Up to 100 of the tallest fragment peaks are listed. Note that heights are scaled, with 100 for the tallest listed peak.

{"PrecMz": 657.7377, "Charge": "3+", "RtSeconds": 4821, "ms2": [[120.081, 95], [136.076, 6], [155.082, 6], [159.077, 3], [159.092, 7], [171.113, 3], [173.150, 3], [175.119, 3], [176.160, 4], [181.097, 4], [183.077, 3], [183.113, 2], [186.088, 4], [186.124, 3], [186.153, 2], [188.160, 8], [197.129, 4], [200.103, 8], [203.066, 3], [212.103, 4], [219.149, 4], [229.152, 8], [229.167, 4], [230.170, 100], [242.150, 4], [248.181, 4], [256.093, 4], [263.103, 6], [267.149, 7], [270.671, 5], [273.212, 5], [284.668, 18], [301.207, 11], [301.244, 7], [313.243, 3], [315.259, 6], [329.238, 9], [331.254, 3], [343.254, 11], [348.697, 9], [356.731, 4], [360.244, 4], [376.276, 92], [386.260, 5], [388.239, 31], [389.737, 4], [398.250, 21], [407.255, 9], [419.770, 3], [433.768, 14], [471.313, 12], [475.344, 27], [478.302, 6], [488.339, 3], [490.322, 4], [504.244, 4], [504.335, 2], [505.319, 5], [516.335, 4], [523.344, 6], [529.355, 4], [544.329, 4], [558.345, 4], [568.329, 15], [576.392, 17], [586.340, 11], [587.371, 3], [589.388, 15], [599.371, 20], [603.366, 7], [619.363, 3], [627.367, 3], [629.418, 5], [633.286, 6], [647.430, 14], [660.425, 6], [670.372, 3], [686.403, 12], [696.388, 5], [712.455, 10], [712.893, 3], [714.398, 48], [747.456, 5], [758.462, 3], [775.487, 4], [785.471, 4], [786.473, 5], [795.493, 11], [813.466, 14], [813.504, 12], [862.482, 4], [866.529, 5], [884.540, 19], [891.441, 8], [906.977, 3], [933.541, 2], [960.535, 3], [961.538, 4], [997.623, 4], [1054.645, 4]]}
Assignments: 200.103 internal-GAA | 230.170 tag ion | 242.150 internal-ALG | 315.259 a1+ | 343.254 b1+ | 376.276 y1+ | 471.313 b2+ | 475.344 y2+ | 576.392 y3+ | 599.371 b3+ | 629.418 y4-H2O+ | 647.430 y4+ | 712.455 b4+ | 758.462 y5-NH3+ | 775.487 y5+ | 795.493 b5-H2O+ | 813.504 b5+ | 866.529 b6-H2O+ | 884.540 b6+ | 997.623 b7+ | 1054.645 b8+
Putative IDs: {"(tmt)-IQQLTALGAAQATVK(tmt)": 0.99}
Bonds covered: 13 of 14
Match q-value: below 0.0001
Precursor neutral mass: 1970.191 Da
Residues the ladder does not order: none

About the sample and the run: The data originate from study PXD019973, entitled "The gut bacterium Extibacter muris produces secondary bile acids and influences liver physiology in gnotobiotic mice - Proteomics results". The sample was prepared from Mus musculus. Proteins were subjected to digestion with trypsin. Source instrument: Q Exactive HF.